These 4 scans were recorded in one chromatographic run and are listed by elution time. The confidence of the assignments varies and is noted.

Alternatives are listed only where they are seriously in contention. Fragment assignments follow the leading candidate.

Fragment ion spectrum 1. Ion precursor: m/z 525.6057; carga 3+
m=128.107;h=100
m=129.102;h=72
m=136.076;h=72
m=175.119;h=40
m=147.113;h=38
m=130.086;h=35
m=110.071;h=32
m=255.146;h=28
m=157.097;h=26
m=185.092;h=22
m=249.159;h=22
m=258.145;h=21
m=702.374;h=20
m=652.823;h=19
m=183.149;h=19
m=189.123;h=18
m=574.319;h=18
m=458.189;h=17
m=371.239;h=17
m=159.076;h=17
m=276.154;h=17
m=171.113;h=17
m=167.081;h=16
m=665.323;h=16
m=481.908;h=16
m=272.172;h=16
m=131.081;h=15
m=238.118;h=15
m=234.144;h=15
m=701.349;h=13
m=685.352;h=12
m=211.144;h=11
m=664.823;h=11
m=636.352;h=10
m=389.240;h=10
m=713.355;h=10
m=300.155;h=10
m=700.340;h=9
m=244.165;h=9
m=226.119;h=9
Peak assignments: none
Best candidate: none found

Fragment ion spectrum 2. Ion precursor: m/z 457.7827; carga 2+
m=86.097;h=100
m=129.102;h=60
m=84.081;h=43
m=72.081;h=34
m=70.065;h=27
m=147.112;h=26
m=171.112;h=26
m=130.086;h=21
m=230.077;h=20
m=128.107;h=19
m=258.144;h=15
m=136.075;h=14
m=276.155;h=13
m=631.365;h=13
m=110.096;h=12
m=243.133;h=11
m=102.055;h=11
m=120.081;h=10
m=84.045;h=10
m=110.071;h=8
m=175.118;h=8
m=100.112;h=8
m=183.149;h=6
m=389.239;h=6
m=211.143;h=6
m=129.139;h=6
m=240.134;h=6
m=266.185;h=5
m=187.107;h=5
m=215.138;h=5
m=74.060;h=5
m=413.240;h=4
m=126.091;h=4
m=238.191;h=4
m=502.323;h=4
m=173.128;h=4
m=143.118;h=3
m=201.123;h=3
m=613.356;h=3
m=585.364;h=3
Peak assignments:
147.112  y1 +K
389.239  y3 +EL
502.323  y4 +I
413.240  b4
129.102  y1-18
130.086  y1-17
84.045  imm(E-18)
84.081  imm(K-17)
86.097  imm(L/I)
102.055  imm(E)
Best candidate: IAIDIELK - speculative, 35%

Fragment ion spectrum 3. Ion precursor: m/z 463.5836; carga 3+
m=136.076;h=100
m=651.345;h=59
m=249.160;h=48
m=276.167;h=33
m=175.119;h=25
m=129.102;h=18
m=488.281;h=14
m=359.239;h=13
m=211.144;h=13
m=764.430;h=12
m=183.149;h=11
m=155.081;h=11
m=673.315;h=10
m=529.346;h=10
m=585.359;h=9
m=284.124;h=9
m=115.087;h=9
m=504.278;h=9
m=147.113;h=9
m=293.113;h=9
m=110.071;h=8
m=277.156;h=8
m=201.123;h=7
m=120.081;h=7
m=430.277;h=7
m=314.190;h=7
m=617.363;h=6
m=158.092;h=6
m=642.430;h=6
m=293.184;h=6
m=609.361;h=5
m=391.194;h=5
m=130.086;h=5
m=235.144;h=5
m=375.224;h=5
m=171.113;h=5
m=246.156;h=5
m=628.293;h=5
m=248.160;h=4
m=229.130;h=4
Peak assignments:
175.119  y1 +R
276.167  y2 +T
391.194  y3 +D
504.278  y4 +L
617.363  y5 +L
673.315  b6
158.092  y1-17
201.123  a2
Best candidate: DIKSDNVLLDTR - good, 95%
PTMs: none | Calculated monoisotopic mass: 1387.7307 Da | Bonds covered: 6 of 11 | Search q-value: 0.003

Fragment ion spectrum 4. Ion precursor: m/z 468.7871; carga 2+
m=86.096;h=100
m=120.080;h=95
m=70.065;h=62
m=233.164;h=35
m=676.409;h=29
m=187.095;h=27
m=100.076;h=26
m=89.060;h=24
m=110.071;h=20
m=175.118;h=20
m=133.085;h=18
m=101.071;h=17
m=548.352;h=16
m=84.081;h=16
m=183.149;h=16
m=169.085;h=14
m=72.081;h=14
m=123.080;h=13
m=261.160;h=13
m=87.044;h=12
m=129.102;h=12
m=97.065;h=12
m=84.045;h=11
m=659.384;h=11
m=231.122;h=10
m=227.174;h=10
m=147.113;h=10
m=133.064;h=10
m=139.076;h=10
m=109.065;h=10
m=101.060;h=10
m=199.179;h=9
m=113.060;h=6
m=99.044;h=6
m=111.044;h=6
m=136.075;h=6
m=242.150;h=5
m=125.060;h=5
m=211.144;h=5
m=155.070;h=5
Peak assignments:
175.118  y1 +R
548.352  y4 +LFL
676.409  y5 +Q
261.160  b2 +FL
659.384  y5-17
233.164  a2
242.150  int(LQ)
84.045  imm(Q-17)
86.096  imm(L/I)
101.071  imm(Q)
120.080  imm(F)
Best candidate: FLQLFLR - tentative, 40%

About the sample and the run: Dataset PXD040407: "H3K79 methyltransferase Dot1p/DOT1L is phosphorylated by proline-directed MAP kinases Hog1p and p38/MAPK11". Species sampled: Saccharomyces cerevisiae. The study maps sites on the H3K79 methyltransferase Dot1p that are phosphorylated by the MAP kinase Hog1p, using in vitro kinase assays with dead-kinase controls (Hog1p-K52R, Hog1p-D144A) to rule out co-purified kinases. This entry holds one run: Dot1p purified from a yeast hog1 slt2 double-knockout strain. Experimental condition: material: purified Dot1p protein (gel band). Proteolysis was carried out with trypsin. Measurements were performed with Q Exactive HF as the instrument.